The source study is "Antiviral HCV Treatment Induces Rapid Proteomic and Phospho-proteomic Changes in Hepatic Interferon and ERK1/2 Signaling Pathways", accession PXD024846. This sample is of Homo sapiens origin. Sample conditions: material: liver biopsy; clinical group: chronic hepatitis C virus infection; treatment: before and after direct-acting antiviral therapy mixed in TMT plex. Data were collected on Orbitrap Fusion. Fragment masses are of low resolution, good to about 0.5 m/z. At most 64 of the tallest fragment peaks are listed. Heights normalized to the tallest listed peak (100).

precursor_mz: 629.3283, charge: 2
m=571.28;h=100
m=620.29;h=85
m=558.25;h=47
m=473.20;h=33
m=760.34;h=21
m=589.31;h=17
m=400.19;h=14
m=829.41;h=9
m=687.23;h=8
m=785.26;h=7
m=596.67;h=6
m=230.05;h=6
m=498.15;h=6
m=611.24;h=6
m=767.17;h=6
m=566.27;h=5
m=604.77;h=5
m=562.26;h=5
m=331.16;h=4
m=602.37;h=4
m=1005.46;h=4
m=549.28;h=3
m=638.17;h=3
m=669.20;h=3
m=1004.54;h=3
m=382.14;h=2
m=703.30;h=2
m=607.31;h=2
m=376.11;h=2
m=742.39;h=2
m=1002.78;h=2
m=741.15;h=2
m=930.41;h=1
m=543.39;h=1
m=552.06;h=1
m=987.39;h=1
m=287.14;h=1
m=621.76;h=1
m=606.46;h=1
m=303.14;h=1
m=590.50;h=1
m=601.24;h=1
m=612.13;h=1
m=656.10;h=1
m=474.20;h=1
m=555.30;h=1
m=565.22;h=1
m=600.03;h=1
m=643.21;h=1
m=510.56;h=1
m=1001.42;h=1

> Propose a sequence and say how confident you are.
[+229.1629]-TS[+79.9663]GTEPK[+229.1629] (prob. 98%)

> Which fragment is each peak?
{"331.16": "b1", "400.19": "b2-H3PO4", "473.20": "y2", "474.20": "y2 M+1", "498.15": "b2", "558.25": "b4-H3PO4", "602.37": "y3", "620.29": "p-H2O(2+)", "638.17": "b4-H2O", "687.23": "b5-H3PO4", "703.30": "y4", "760.34": "y5", "767.17": "b5-H2O", "785.26": "b5", "829.41": "y6-H3PO4"}